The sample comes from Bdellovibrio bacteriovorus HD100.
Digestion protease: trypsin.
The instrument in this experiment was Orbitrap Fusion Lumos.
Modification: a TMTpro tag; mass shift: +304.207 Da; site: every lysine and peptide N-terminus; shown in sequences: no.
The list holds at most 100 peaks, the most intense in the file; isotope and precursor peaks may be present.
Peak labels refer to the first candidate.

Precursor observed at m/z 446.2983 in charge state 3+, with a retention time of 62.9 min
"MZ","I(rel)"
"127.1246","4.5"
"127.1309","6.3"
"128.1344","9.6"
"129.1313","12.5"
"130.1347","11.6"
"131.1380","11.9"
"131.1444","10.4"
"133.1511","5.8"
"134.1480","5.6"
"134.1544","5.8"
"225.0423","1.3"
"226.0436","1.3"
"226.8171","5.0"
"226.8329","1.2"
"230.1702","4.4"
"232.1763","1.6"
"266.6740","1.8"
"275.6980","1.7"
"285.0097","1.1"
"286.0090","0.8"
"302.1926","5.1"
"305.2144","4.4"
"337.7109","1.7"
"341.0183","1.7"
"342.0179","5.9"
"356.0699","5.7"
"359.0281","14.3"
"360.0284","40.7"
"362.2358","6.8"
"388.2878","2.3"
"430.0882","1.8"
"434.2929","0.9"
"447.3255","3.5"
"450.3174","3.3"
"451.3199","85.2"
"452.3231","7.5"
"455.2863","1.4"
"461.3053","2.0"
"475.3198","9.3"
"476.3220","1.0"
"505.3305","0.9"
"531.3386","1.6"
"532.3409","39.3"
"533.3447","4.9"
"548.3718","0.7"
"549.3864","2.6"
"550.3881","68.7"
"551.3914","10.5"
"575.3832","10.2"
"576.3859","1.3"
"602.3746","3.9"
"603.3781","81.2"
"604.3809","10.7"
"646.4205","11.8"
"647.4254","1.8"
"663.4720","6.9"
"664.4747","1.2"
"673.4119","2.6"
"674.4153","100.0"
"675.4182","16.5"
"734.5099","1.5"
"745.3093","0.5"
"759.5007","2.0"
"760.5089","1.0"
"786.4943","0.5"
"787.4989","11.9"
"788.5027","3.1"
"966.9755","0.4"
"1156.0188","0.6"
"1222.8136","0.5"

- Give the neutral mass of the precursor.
  1335.873 Da, i.e. (m/z − 1.00728) × 3.

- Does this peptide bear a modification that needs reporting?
  None.

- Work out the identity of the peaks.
  451.3199 = y1 +K, 550.3881 = y2 +V, 275.6980 = y2^2, 663.4720 = y3 +I, 734.5099 = y4 +A, 362.2358 = b1 +G, 475.3198 = b2 +I, 532.3409 = b3 +G, 603.3781 = b4 +A, 674.4153 = b5 +A, 787.4989 = b6 +I, 434.2929 = y1-NH3, 575.3832 = a4, 646.4205 = a5, 759.5007 = a6, 305.2144 = tag ion, 127.1246 = reporter, 127.1309 = reporter, 128.1344 = reporter, 129.1313 = reporter, 130.1347 = reporter, 131.1380 = reporter, 131.1444 = reporter, 133.1511 = reporter, 134.1480 = reporter, 134.1544 = reporter, 452.3231 = y1 13C, 476.3220 = b2 13C, 533.3447 = b3 13C, 551.3914 = y2 13C, 576.3859 = a4 13C, 604.3809 = b4 13C, 647.4254 = a5 13C, 664.4747 = y3 13C, 675.4182 = b5 13C, 760.5089 = a6 13C, 788.5027 = b6 13C

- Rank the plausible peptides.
  GIGAAIVK, probability 95%